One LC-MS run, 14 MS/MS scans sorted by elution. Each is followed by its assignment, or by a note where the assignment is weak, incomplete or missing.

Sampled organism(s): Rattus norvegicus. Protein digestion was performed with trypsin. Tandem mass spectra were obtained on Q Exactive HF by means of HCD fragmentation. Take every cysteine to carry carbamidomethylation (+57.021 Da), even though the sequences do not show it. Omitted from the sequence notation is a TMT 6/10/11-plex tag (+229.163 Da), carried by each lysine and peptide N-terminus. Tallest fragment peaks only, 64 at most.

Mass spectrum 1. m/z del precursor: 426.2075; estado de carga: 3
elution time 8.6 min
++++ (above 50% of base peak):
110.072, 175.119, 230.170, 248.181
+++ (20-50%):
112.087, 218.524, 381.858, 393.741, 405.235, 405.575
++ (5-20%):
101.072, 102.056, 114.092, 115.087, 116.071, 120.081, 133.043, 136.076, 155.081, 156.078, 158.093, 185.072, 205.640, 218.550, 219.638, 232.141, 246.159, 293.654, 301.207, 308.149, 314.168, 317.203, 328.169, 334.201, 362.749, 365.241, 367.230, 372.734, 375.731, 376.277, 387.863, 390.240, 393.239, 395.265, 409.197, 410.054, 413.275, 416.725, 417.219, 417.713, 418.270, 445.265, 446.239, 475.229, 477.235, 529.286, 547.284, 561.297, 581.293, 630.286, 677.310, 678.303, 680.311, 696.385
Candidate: AHGCFQDGR (possible)
Observed mass: 1275.601 Da
Fragment annotation: imm(Q) = 101.072; imm(H) = 110.072; imm(R-NH3) = 112.087; imm(F) = 120.081; imm(C(cam)) = 133.043; y1-NH3 = 158.093; y1 = 175.119; b2^2 = 219.638; cleaved tag = 230.170; y2 = 232.141; b1 = 301.207; b4^2 = 328.169; y4 = 475.229

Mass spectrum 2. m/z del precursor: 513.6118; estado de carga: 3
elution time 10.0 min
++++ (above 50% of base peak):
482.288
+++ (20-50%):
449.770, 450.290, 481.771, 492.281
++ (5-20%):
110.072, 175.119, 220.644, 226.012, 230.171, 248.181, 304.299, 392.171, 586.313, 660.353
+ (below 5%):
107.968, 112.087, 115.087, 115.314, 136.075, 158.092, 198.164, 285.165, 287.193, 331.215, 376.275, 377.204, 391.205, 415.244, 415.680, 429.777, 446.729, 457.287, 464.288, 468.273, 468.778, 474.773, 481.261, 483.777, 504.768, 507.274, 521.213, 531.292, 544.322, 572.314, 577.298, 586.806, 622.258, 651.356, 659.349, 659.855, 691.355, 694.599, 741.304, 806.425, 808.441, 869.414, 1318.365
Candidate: GPFSYNLQEVR (unlikely)
Observed mass: 1537.814 Da
Fragment annotation: imm(R-NH3) = 112.087; imm(Y) = 136.075; y1-NH3 = 158.092; y1 = 175.119; cleaved tag = 230.171; b1 = 287.193; y8^2 = 504.768; y4 = 531.292

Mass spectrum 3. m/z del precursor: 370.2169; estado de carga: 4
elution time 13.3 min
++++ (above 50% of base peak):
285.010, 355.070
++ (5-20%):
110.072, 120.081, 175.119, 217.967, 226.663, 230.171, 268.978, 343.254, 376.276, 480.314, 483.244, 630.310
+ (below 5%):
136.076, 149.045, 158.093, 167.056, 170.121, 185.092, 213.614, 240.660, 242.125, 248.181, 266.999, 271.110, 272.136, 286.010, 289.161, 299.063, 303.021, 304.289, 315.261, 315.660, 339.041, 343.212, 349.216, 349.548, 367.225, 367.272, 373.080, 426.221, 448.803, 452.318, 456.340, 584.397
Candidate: none found
Observed mass: 1476.838 Da

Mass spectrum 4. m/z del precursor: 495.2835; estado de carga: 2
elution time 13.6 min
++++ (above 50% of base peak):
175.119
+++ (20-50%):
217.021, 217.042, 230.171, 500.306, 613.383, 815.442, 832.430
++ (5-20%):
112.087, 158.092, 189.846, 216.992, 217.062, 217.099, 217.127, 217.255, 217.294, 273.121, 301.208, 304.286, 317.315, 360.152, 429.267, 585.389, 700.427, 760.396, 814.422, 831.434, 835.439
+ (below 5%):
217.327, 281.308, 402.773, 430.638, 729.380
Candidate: AQALSDR (likely)
Observed mass: 988.552 Da
Fragment annotation: imm(R-NH3) = 112.087; y1-NH3 = 158.092; y1 = 175.119; cleaved tag = 230.171; y2-NH3 = 273.121; b1 = 301.208; y3-NH3 = 360.152; b2 = 429.267; b3 = 500.306; b4 = 613.383; b5 = 700.427; b6 = 815.442

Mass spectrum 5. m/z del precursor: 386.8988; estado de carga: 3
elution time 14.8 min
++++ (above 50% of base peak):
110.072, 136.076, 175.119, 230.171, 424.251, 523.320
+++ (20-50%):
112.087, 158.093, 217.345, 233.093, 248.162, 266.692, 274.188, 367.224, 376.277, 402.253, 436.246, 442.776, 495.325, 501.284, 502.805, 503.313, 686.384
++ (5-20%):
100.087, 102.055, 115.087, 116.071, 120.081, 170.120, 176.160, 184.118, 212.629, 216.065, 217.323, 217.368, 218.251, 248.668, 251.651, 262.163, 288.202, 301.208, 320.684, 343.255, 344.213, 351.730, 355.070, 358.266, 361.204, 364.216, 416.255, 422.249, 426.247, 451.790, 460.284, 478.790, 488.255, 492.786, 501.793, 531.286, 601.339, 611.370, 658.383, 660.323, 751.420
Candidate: LREENIR (probable)
Calculated monoisotopic mass: 1157.6720 Da | Precursor mass error: +2.2 ppm | Observed mass: 1157.675 Da
Fragment annotation: imm(E) = 102.055; imm(R-NH3) = 112.087; y1-NH3 = 158.093; y1 = 175.119; cleaved tag = 230.171; y2 = 288.202; b1 = 343.255; y3 = 402.253; b5^2 = 436.246; b6^2 = 492.786; y4 = 531.286; b3-NH3 = 611.370; y5 = 660.323

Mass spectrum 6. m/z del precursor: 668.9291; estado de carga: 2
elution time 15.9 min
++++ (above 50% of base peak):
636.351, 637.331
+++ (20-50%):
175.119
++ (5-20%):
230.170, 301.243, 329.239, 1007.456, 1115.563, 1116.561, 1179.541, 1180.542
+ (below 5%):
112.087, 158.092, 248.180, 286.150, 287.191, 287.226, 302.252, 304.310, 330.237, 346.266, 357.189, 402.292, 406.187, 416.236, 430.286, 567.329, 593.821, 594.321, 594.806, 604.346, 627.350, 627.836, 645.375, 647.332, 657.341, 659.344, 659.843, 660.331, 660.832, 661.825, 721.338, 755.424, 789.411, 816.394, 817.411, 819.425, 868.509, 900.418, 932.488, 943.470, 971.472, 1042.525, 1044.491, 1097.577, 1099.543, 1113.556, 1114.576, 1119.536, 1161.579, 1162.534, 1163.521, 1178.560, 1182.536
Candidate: not identified
Observed mass: 1335.844 Da

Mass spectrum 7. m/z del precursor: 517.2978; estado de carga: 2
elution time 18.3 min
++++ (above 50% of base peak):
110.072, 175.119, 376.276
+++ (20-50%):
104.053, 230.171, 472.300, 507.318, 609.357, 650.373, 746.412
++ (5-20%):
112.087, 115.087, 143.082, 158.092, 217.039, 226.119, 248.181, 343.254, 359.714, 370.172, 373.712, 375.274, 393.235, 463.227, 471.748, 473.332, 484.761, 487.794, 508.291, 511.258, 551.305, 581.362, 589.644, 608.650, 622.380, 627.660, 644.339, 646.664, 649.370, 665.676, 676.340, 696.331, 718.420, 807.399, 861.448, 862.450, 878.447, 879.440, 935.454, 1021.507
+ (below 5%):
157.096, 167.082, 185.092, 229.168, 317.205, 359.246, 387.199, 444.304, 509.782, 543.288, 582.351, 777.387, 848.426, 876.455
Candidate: unknown
Observed mass: 1032.581 Da

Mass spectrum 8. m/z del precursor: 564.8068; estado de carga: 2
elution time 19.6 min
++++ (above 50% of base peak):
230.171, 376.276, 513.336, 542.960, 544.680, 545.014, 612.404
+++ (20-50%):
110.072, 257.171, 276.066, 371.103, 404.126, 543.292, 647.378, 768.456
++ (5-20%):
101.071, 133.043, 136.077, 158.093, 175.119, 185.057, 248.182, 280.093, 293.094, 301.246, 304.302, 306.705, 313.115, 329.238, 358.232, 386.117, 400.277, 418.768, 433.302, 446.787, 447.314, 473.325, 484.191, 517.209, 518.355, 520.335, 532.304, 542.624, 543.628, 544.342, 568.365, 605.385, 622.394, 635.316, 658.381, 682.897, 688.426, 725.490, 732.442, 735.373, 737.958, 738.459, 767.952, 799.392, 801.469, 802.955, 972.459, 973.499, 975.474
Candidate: no peptide assigned
Observed mass: 1127.599 Da

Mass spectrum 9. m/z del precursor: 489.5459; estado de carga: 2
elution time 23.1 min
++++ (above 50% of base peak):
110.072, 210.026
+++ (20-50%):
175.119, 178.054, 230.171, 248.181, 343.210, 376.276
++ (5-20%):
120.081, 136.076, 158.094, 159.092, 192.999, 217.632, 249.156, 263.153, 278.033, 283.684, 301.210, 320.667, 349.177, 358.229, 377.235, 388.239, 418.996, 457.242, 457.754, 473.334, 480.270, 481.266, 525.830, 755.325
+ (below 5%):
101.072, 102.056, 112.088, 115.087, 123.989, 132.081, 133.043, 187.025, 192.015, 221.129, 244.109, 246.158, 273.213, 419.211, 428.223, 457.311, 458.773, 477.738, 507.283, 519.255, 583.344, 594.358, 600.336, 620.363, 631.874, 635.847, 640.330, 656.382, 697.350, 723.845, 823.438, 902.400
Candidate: no peptide assigned
Observed mass: 977.077 Da

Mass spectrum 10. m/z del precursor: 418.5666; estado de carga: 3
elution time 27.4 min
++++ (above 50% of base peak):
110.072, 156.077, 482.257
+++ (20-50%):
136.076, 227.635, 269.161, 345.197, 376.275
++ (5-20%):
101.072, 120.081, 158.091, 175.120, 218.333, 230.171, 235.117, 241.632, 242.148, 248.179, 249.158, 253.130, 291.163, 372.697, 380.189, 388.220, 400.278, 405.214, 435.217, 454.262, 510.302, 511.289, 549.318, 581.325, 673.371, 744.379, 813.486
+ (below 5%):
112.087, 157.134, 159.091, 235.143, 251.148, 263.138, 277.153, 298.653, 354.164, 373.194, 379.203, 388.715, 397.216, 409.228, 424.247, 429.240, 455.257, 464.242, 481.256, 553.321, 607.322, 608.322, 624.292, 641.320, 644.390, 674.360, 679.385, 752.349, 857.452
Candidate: no reliable match
Observed mass: 1252.678 Da

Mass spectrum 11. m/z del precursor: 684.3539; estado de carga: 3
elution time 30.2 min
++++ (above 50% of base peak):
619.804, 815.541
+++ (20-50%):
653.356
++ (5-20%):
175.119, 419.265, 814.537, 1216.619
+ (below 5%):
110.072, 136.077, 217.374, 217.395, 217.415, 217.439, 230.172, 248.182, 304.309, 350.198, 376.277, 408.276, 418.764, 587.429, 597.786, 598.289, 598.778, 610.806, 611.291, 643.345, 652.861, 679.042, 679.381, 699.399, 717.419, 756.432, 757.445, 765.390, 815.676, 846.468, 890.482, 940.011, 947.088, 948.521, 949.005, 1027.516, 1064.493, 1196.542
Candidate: unassigned
Observed mass: 2050.040 Da

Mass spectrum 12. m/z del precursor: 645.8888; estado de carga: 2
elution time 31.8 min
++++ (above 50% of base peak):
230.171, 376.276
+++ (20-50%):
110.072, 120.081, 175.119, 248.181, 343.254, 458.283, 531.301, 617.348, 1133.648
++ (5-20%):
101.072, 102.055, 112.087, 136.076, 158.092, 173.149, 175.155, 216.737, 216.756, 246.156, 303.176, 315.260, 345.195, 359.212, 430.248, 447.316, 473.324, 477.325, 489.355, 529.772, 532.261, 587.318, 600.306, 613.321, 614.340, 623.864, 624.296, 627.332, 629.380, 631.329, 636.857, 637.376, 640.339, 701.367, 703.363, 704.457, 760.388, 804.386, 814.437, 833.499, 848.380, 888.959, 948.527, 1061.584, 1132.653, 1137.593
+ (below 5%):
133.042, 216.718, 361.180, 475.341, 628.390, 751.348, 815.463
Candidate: LDENLTK (likely)
Observed mass: 1289.763 Da
Fragment annotation: imm(E) = 102.055; cleaved tag = 230.171; a1 = 315.260; b1 = 343.254; y1 = 376.276; b2 = 458.283; y2 = 477.325; b3 = 587.318; p-NH3^2 = 637.376; b4 = 701.367; y4 = 704.457; b5 = 814.437; y5 = 833.499; y6 = 948.527

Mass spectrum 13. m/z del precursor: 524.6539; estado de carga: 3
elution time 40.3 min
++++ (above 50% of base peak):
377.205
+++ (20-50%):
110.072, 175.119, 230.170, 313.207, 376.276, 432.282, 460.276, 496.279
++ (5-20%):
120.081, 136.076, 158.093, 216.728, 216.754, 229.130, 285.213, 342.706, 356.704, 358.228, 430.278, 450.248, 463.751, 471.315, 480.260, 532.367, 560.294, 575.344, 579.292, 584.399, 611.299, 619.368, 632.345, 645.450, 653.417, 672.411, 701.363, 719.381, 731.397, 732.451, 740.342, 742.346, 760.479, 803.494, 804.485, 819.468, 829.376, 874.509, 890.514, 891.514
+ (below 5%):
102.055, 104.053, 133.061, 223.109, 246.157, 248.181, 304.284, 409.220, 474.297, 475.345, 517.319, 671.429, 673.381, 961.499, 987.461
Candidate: no confident match
Observed mass: 1570.940 Da
Several fragments fit a peptide of similar m/z: SSLDSIEMAYAR, 3+, precursor 524.60. Ions: y1 = 175.119; y2 = 246.157; y3 = 409.220; y4 = 480.260; b3 = 517.319; y5 = 611.299; b4 = 632.345; b5 = 719.381; y6 = 740.342; b7 = 961.499

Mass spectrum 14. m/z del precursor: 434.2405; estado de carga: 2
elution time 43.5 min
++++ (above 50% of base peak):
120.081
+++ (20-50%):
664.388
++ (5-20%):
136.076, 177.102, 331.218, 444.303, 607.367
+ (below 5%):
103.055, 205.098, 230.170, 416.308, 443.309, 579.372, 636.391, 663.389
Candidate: not identified
Observed mass: 866.466 Da